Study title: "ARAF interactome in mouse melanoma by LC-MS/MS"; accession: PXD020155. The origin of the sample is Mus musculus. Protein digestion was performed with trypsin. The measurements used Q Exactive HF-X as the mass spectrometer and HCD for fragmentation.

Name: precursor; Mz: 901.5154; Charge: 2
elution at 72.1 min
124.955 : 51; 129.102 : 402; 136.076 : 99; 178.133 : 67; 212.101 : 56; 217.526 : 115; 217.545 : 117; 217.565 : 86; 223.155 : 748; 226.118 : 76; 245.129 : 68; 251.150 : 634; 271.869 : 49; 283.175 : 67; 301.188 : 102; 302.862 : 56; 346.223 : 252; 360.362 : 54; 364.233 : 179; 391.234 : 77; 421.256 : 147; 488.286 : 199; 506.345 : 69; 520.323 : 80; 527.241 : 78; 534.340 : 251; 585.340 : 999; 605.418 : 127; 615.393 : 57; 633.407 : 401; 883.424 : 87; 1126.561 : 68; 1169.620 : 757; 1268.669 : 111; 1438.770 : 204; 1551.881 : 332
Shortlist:
1. HIIGLVPASISEPPPFK | secure
Monoisotopic mass: 1801.0138 Da; Mass error: +1.4 ppm; Share of listed intensity explained: 78%; Bond coverage: 8 of 16; Taxon: Mus musculus; Neutral mass: 1801.016 Da; Order not shown by the fragments: H1-I2, P7-E12, P15-K17
Assigned peaks: 585.340 is y(5), 1169.620 is y(11), 223.155 is a(2), 251.150 is b(2), 129.102 is y(1)-H2O, 633.407 is b(6), 1551.881 is y(15), 346.223 is b(3)-H2O, 534.340 is b(5), 488.286 is y(4), 364.233 is b(3), 421.256 is b(4), 605.418 is a(6), 391.234 is y(3), 506.345 is a(5), 245.129 is int PF, 615.393 is b(6)-H2O